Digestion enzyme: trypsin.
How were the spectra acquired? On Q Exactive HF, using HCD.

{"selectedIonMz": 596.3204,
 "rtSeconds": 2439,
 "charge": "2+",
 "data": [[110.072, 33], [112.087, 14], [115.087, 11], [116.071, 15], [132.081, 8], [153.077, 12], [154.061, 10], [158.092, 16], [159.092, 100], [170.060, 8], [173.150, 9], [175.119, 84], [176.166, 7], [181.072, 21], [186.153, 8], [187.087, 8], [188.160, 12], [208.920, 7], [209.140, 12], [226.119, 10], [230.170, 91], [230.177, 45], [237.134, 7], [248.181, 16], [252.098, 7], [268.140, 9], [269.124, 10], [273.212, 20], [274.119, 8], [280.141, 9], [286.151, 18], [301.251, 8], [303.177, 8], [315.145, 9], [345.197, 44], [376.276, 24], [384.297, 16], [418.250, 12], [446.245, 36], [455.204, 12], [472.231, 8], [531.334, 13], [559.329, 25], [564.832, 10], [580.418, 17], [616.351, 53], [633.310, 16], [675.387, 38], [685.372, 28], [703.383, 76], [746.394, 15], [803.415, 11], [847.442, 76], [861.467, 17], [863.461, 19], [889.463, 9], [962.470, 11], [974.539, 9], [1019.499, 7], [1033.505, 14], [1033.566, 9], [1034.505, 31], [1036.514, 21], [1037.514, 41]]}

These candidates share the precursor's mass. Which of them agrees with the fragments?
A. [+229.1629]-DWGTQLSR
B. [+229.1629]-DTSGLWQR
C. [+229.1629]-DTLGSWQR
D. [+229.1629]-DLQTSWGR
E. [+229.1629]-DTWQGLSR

[+229.1629]-DTLGSWQR (C).

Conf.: 99%
Annotation: 175.119: y1 | 303.177: y2 | 633.310: y5 | 746.394: y6 | 847.442: y7 | 345.197: b1 | 446.245: b2 | 559.329: b3 | 616.351: b4 | 703.383: b5 | 889.463: b6 | 158.092: y1-NH3 | 286.151: y2-NH3 | 472.231: y3-NH3 | 685.372: b5-H2O | 418.250: a2 | 531.334: a3 | 675.387: a5 | 861.467: a6 | 274.119: internal-SW | 315.145: internal-WQ | 112.087: imm R-NH3 | 159.092: imm W | 230.170: intact tag